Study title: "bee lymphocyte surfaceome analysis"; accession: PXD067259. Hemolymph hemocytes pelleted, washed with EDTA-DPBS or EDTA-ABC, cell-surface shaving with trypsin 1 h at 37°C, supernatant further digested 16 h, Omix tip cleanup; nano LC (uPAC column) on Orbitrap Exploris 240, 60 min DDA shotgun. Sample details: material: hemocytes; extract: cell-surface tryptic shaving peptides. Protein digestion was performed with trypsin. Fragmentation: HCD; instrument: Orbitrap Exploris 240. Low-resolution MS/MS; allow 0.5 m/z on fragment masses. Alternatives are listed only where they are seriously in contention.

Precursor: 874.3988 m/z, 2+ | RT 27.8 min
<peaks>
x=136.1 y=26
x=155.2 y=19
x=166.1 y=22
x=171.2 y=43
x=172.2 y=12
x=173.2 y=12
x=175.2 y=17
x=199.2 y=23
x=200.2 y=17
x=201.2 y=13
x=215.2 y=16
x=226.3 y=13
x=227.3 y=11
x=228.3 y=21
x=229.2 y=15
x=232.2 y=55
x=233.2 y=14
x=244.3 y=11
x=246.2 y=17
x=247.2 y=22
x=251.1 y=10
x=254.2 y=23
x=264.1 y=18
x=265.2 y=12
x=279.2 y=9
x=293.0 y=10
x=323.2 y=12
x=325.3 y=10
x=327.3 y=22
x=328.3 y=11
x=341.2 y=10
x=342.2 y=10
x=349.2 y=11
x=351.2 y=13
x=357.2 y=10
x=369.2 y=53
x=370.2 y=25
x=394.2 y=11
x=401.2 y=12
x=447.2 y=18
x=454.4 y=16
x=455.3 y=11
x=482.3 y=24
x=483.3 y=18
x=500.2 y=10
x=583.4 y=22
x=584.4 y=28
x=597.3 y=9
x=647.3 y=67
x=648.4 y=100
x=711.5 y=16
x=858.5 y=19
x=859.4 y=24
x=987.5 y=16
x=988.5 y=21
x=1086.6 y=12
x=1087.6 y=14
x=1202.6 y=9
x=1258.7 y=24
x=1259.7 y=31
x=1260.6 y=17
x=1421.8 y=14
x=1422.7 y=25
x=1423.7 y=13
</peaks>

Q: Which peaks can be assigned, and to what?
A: {"175.2": "y1+ +R", "232.2": "y2+ +G", "597.3": "y5+ +SYD", "858.5": "y7+ +FN", "987.5": "y8+ +E", "1086.6": "y9+ +V", "1258.7": "y11+ +GD", "1421.8": "y12+ +Y", "199.2": "b2+ +VV", "327.3": "b3+ +Q", "215.2": "y2-NH3+", "171.2": "a2+", "711.5": "y6+ or y12++", "136.1": "Y immonium"}

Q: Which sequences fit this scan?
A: VVQYGDVEFNSYDGR [secure]